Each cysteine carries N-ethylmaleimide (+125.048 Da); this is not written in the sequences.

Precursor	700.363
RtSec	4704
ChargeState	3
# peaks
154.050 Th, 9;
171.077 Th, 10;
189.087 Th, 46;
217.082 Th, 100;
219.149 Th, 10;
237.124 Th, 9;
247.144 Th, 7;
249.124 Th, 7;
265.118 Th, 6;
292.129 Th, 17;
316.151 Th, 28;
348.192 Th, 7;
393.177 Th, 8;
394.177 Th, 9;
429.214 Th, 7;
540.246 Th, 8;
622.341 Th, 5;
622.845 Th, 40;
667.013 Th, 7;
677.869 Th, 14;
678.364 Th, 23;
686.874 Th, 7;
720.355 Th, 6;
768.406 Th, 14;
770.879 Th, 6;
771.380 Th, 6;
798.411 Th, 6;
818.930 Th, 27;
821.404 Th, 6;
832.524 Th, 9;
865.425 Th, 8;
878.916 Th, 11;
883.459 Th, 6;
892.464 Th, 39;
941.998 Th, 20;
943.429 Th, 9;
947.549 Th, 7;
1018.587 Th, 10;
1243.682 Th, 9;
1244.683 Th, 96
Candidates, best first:
1. SEVFTYQPEADNTLNVK[Label:13C(6)15N(2)]K[Label:13C(6)15N(2)], 99%
Molecular formula: C80[13C]12H143N19[15N]4O32
Intensity explained: 83%
Stretches of unproven order: S1-E2, P8-E9, N12-K18
Explained peaks:
832.524  y7
947.549  y8
1018.587  y9
1244.683  y11
622.845  y11++
686.874  y12++
768.406  y13++
818.930  y14++
892.464  y15++
941.998  y16++
217.082  b2
316.151  b3
677.869  y12-H2O++
678.364  y12-NH3++
883.459  y15-H2O++
189.087  a2
219.149  int(VF-CO)
237.124  int(TY-CO)
247.144  int(VF)
249.124  int(FT)
265.118  int(TY)
292.129  int(YQ)
348.192  int(VFT)
393.177  int(TYQ)
540.246  int(FTYQ)

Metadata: In terms of species, the sample is from Drosophila melanogaster. Digestion enzyme: trypsin. Instrument used: Q Exactive Plus. Fragmentation used: HCD.